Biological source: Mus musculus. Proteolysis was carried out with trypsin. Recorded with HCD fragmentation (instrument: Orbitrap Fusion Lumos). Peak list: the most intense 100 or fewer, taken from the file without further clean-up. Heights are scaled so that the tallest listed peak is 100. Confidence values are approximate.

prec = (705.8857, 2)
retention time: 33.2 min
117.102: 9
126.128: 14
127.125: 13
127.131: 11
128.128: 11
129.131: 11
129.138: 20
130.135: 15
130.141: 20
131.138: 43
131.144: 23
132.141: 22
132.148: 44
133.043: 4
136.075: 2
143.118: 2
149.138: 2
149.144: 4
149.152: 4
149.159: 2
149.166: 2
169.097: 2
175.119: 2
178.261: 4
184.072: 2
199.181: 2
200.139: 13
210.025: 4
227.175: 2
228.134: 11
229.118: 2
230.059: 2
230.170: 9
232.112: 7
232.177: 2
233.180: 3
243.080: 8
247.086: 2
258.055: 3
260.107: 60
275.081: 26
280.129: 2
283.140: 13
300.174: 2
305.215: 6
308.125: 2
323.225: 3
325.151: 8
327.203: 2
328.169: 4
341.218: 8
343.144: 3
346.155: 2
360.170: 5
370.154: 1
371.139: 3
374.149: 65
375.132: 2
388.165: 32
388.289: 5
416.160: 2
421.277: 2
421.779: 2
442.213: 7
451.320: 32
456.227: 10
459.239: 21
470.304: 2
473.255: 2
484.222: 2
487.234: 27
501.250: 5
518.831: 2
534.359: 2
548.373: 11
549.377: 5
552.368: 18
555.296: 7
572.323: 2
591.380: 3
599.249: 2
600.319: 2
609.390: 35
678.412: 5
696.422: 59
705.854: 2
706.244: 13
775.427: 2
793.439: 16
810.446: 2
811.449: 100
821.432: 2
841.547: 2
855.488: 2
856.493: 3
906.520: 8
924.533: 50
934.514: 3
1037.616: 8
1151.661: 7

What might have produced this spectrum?
VC[Carbamidomethyl]NLIDSGTK[TMTpro]
Confidence in the match: secure, 99%

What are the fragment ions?
126.128 reporter; 127.125 reporter; 127.131 reporter; 128.128 reporter; 129.131 reporter; 129.138 reporter; 130.135 reporter; 130.141 reporter; 131.138 reporter; 131.144 reporter; 132.141 reporter; 132.148 reporter; 133.043 immonium C(cam); 199.181 internal LI-CO; 200.139 internal NL-CO; 227.175 internal LI; 228.134 internal NL; 229.118 internal ID; 232.112 a2; 247.086 internal C[Carbamidomethyl]N-CO; 260.107 b2; 275.081 internal C[Carbamidomethyl]N; 305.215 tag ion; 341.218 internal NLI; 346.155 a3; 374.149 b3; 388.165 internal C[Carbamidomethyl]NL; 451.320 y1; 459.239 a4; 487.234 b4; 501.250 internal C[Carbamidomethyl]NLI; 534.359 y2-H2O; 552.368 y2; 572.323 a5; 591.380 y3-H2O; 600.319 b5; 609.390 y3; 678.412 y4-H2O; 696.422 y4; 793.439 y5-H2O; 811.449 y5; 906.520 y6-H2O; 924.533 y6; 1037.616 y7; 1151.661 y8

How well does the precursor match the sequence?
That is an error of +4.2 ppm, since the calculated m/z is 705.8827.